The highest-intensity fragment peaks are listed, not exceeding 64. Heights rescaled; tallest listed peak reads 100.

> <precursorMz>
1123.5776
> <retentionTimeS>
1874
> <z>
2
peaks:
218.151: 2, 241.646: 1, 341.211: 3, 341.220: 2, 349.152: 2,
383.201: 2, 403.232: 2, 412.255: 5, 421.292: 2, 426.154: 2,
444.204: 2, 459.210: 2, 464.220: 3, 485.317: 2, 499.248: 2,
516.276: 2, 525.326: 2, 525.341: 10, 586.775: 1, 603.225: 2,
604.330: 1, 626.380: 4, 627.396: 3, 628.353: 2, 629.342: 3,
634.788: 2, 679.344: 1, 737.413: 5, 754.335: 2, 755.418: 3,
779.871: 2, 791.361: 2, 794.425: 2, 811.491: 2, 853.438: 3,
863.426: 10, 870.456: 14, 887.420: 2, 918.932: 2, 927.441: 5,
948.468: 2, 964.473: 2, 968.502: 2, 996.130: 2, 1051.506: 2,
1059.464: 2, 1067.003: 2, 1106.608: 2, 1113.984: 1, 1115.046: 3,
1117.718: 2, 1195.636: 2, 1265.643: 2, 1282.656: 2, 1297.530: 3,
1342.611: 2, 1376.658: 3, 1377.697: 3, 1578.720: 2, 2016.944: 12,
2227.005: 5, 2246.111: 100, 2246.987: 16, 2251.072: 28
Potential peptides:
1. NLLAITEDPEVSTPSYNPSAK (99%)
Mods: none; Theoretical neutral mass: 2245.1114 Da; Cleavages seen: 12 of 20; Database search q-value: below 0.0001; From protein: E3 ubiquitin-protein ligase PDZRN3 (Pdzrn3, Q69ZS0); Precursor neutral mass: 2245.141 Da; Residues whose order the peaks leave open: N1-L3, P9-V11, P14-S15, N17-S19, A20-K21
Fragment ions: 218.151 -> y2 | 516.276 -> y5 | 679.344 -> y6 | 863.426 -> y8 | 964.473 -> y9 | 1051.506 -> y10 | 1376.658 -> y13 | 341.220 -> b3 | 412.255 -> b4 | 525.341 -> b5 | 626.380 -> b6 | 755.418 -> b7 | 870.456 -> b8 | 1195.636 -> b11 | 1282.656 -> b12 | 499.248 -> y5-17 | 737.413 -> b7-18 | 853.438 -> b8-17 | 1265.643 -> b12-17 | 1115.046 -> precursor-17^2 | 2246.111 -> precursor | 459.210 -> int(ITED)

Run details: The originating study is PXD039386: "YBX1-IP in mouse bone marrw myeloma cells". Sample origin: Mus musculus. Peptides were produced with trypsin as the protease. Spectra were recorded on Q Exactive HF using CID fragmentation.